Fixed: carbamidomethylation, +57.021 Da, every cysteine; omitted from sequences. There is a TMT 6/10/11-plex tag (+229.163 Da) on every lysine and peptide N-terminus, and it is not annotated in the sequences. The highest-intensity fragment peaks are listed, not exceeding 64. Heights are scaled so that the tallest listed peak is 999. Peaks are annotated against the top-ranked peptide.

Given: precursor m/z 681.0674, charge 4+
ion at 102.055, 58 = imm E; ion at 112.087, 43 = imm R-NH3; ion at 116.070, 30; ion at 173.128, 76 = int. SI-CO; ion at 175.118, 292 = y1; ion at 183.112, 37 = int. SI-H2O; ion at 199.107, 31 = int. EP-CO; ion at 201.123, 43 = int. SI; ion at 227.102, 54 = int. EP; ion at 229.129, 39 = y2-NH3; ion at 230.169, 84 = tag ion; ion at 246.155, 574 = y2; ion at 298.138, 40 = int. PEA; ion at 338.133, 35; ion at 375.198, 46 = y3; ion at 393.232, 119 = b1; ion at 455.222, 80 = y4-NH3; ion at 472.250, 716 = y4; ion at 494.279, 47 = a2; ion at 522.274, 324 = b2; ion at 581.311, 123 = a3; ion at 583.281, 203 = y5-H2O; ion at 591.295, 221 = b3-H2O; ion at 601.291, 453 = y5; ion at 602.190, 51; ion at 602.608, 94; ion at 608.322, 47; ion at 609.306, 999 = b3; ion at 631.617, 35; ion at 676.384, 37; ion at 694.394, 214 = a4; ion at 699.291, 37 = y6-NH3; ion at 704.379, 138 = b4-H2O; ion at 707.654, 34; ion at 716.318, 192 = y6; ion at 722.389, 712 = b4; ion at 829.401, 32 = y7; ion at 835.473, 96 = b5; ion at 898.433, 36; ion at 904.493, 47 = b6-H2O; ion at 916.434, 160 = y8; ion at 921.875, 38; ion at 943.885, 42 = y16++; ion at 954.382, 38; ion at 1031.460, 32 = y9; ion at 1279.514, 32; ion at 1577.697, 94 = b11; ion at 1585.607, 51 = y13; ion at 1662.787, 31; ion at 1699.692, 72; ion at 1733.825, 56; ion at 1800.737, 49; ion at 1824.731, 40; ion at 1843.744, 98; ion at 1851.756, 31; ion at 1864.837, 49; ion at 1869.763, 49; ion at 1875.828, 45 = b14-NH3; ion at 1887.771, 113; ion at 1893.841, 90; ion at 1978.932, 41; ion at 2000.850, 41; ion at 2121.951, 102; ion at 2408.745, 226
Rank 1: YESIISTLCENLDSLDEPEAR + a calcium ion in place of two protons (+37.947 Da) (site open) - 90%
Protein: AP complex subunit beta (NEMVEDRAFT_v1g190491, A7SJK8)
Residues: 426-446
Measured neutral mass: 2720.240 Da

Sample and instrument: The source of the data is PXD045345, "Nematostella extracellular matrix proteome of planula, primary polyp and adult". This sample is of Nematostella vectensis origin. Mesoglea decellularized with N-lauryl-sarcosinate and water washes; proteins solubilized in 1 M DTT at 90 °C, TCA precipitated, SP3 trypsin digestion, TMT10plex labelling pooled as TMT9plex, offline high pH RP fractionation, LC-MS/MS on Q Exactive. Experimental condition: material: decellularized mesoglea (extracellular matrix). The proteins were cleaved with trypsin. Measured on Q Exactive.